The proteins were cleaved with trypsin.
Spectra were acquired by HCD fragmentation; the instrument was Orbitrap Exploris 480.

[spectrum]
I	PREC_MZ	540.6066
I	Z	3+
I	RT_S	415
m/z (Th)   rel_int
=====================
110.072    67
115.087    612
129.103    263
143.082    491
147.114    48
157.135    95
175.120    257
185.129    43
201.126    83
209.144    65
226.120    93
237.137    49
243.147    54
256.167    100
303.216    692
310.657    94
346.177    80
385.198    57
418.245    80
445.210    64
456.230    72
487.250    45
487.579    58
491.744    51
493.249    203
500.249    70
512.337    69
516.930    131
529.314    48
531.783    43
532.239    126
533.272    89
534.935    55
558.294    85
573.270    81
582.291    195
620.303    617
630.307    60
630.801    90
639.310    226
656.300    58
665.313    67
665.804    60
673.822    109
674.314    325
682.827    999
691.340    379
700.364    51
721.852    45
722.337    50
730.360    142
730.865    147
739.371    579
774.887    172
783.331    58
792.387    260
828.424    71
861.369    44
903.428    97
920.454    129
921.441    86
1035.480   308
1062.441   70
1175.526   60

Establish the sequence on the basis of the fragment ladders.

With a charge of 3+, the precursor at m/z 540.6066 amounts to 1618.798 Da as a neutral molecule.

y series, C-terminal end first, starting from the mass of water plus a proton (19.018):
y1 175.120: +156.102 = R
y2 303.216: +128.096 = K
y3 418.245: +115.029 = D
y4 533.272: +115.027 = D
y5 620.303: +87.031 = S
y6 691.340: +71.037 = A
y7 792.387: +101.047 = T
y8 920.454: +128.067 = Q
y9 1035.480: +115.026 = D
The last y ion falls 584.33 short of MH+, which corresponds to an unassigned stretch

Start at 1.007 (a proton) and follow the b series from the N-terminus:
b2 143.082: +142.075 = tentatively A + A
b3 256.167: +113.085 = L/I
b(n) 700.364: +444.197 = an unassigned stretch
b(n) 828.424: +128.060 = Q

The complement of y 1035.480 lies 329.17 from b 256.167: an unassigned stretch

The steps fix [142.075 Da]L[329.17 Da]DQTASDDKR, where a mass stands for residues that they leave open. Each L may be isoleucine.

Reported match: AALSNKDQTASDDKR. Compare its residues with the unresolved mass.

- AA: calculated 142.074, observed 142.075
- SNK: calculated 329.170, observed 329.17
Its calculated mass is 1618.791 Da, and the precursor gives 1618.798.

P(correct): 0.99
Fragment annotation: 115.087 = a2, 143.082 = b2, 157.135 = int(AL-CO), 175.120 = y1, 185.129 = int(AL), 201.126 = int(LS), 243.147 = int(NK), 256.167 = b3, 303.216 = y2, 310.657 = y5++, 346.177 = y6++, 418.245 = y3, 445.210 = int(SNKD), 456.230 = b9-H2O++, 493.249 = y13+++, 516.930 = y14+++, 533.272 = y4, 534.935 = prec-NH3+++, 582.291 = y10++, 620.303 = y5, 630.307 = y11-H2O++, 630.801 = y11-NH3++, 639.310 = y11++, 673.822 = y12-H2O++, 674.314 = y6-NH3, 682.827 = y12++, 691.340 = y6, 700.364 = b7, 730.360 = y13-H2O++, 730.865 = y13-NH3++, 739.371 = y13++, 774.887 = y14++, 792.387 = y7, 828.424 = b8, 903.428 = y8-NH3, 920.454 = y8, 1035.480 = y9